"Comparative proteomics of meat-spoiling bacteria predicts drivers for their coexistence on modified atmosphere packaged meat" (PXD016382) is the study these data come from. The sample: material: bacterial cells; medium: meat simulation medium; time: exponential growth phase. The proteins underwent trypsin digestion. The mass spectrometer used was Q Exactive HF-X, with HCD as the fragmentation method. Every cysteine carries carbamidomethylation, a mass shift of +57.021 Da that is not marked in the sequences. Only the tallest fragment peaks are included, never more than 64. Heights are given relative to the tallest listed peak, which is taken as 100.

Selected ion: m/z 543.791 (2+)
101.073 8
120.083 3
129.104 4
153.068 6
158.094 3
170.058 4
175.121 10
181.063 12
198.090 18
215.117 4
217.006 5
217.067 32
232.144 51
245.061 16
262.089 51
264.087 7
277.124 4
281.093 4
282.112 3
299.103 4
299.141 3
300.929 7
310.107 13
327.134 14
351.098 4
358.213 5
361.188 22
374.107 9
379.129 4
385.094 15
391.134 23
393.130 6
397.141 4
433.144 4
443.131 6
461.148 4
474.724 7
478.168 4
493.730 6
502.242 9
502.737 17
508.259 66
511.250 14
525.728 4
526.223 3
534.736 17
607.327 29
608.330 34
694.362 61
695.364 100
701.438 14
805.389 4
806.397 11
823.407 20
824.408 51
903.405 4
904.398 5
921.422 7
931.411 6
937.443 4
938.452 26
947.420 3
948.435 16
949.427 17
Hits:
#1 ICQIVDPNK (prob. 60%)
Identified fragments: 358.213 [y3], 129.104 [y1-H2O]